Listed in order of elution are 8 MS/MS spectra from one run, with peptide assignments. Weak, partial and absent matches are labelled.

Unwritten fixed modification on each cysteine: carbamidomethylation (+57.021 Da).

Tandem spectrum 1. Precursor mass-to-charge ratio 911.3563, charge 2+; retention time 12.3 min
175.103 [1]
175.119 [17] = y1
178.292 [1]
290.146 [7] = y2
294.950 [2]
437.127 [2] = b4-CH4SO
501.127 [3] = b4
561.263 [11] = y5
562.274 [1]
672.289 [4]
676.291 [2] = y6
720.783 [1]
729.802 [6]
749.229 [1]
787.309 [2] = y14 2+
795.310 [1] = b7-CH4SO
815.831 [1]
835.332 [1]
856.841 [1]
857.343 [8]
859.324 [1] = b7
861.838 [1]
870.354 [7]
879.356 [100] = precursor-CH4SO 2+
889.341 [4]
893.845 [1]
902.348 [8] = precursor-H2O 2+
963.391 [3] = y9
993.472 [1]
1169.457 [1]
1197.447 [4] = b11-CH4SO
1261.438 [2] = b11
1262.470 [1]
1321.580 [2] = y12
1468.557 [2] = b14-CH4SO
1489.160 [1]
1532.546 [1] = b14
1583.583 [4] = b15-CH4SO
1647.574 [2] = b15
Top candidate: TM[Oxidation]DDTKETGEDAAEDR and a sodium ion in place of a proton (+21.982 Da), position not fixed by the fragments [0.40]
Precursor neutral mass: 1820.698 Da

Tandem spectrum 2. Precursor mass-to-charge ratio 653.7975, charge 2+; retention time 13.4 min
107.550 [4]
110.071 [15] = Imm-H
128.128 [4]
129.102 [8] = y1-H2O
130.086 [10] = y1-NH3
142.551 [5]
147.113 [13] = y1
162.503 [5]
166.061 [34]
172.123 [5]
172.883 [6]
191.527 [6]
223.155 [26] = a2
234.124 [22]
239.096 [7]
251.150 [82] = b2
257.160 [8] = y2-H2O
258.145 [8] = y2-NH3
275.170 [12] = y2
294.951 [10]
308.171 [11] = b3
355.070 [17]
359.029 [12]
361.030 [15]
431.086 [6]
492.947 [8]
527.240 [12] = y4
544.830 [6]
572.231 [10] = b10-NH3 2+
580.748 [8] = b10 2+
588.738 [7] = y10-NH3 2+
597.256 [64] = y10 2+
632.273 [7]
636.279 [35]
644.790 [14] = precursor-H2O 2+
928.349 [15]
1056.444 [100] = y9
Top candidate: LHGIDEDTEQK + a sodium ion in place of a proton (+21.982 Da) (site open) [0.90]
Precursor neutral mass: 1305.580 Da

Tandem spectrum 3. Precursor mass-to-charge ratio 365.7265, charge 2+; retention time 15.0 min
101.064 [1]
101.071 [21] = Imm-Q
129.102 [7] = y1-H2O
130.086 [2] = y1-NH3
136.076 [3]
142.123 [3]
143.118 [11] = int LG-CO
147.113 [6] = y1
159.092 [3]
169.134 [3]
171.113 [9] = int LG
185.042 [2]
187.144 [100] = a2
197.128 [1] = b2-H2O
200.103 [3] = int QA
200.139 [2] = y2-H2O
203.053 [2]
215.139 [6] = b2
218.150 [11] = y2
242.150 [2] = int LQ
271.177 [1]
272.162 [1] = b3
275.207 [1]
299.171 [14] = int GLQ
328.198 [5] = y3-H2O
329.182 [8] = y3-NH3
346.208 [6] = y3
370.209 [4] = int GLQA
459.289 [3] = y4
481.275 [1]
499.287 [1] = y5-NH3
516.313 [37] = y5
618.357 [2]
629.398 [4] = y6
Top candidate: TLGLQAK [0.99]
Error: -0.1 ppm
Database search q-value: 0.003
Precursor neutral mass: 729.438 Da
Order taken from the database: none

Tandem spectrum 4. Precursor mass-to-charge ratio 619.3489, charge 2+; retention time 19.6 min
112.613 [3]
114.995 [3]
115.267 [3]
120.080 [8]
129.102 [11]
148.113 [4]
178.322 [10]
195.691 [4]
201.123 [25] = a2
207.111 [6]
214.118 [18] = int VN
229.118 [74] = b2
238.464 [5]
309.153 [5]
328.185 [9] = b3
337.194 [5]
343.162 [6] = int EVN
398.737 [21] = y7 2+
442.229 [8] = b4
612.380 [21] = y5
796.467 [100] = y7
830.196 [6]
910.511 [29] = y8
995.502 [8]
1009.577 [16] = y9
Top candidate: VEVNPSPVQLR [0.85]
Error: +0.5 ppm
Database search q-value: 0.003
Precursor neutral mass: 1236.683 Da
Order taken from the database: V1-E2, P5-S6, P7-R11

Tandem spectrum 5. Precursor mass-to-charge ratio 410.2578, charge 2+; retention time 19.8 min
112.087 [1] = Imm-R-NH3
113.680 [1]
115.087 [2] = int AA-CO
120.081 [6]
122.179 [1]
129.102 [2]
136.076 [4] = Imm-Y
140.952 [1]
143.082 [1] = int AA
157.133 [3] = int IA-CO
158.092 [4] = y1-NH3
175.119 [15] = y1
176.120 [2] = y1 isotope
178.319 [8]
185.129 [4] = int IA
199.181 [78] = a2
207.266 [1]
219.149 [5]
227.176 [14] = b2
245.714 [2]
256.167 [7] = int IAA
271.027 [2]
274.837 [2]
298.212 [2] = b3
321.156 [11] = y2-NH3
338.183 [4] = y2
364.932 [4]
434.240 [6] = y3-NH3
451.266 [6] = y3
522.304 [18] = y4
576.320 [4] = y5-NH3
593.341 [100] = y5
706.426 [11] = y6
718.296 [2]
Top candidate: LIAALYR [0.99]
Error: -0.5 ppm
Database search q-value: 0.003
Precursor neutral mass: 818.501 Da
Order taken from the database: none

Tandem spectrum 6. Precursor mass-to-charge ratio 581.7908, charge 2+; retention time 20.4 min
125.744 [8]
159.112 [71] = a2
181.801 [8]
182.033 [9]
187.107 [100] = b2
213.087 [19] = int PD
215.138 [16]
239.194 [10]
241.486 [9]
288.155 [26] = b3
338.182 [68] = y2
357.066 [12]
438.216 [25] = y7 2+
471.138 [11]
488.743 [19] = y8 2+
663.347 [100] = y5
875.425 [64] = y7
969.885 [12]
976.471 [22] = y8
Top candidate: SVTPDPLDYR [0.80]
Precursor neutral mass: 1161.567 Da

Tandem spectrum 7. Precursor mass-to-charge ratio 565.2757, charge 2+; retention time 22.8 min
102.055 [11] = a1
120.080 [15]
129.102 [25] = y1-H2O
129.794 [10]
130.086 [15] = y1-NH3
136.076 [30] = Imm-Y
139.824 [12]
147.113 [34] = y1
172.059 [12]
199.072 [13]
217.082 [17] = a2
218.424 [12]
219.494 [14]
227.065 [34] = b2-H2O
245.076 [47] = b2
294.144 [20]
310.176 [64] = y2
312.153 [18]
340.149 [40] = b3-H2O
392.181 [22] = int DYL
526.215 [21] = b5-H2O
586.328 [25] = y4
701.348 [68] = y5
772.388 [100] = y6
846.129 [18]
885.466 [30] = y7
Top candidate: EDLADYLYK [0.99]
Error: +2.6 ppm
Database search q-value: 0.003
Precursor neutral mass: 1128.537 Da
Order taken from the database: E1-D2, Y6-L7

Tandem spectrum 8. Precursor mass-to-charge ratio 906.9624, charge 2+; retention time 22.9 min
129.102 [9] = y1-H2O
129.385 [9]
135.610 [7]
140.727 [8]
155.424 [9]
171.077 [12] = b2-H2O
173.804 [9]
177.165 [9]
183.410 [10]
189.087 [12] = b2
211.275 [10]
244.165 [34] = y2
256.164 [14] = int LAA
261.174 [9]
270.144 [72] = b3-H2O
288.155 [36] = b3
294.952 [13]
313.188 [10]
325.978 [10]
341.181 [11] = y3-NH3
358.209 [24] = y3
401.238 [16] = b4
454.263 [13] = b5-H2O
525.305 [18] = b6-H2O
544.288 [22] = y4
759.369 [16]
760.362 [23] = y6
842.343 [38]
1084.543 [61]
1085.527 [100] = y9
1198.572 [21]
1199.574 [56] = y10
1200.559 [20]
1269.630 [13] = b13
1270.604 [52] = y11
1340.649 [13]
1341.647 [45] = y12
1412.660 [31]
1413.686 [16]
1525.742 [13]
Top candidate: TSVLAAANPVESQ[Deamidated]WNPK [0.70]; alternatively TSVLAAAN[Deamidated]PVESQWNPK [0.25]
Precursor neutral mass: 1811.910 Da

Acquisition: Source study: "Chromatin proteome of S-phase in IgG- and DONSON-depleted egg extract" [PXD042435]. Material from Xenopus laevis was analysed. Sample conditions: material: egg extract replicating chromatin; fraction: band 06. Cleavage enzyme: trypsin. Run on Orbitrap Fusion Lumos.